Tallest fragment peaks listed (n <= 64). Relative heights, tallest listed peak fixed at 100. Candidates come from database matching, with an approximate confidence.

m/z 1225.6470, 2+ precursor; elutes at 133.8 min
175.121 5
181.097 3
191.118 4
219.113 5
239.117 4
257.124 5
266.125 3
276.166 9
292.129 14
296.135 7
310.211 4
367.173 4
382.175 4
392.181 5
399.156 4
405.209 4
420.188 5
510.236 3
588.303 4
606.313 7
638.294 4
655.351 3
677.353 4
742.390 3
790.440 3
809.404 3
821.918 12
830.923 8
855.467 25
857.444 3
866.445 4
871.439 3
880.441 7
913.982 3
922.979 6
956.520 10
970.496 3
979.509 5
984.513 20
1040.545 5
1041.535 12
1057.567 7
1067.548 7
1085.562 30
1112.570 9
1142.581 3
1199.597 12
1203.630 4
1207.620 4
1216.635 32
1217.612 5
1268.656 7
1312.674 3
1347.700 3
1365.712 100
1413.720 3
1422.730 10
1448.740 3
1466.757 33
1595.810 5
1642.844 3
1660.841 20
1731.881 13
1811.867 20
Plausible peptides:
* LTLYDIAH[+57.0215]TPGVAADLSHIETR, fairly high, 90%
Modifications: carbamidomethylation on H8
Elemental formula: C108H172N30O35
Explained intensity: 75%
Bond coverage: 15 of 21
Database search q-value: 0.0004
Species: Mus musculus
Observed mass: 2449.279 Da
Order not fixed by the main ion series: L1-D5, G11-V12, H18-I19
Annotated peaks: 175.121 = y_1, 266.125 = int. AH[+57.0215], 276.166 = y_2, 296.135 = int. H[+57.0215]T, 310.211 = b_3-H2O, 367.173 = int. AH[+57.0215]T, 392.181 = int. LYD, 405.209 = y_3, 588.303 = b_5-H2O, 606.313 = b_5, 655.351 = y_5, 742.390 = y_6, 790.440 = b_7, 821.918 = y_15-H2O++, 830.923 = y_15++, 855.467 = y_7, 857.444 = y_16-H2O++, 866.445 = y_16++, 913.982 = y_17-H2O++, 922.979 = y_17++, 956.520 = a_8, 970.496 = y_8, 984.513 = b_8, 1041.535 = y_9, 1057.567 = a_9, 1067.548 = b_9-H2O, 1085.562 = b_9, 1112.570 = y_10, 1216.635 = precursor-H2O++, 1268.656 = y_12, 1347.700 = y_13-H2O, 1365.712 = y_13, 1448.740 = y_14-H2O, 1466.757 = y_14, 1595.810 = b_15, 1642.844 = y_15-H2O, 1660.841 = y_15, 1731.881 = y_16

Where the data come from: Taxon: Mus musculus. Proteolysis was carried out with trypsin. The fragmentation method was HCD, and the measurements were made on Q Exactive Plus.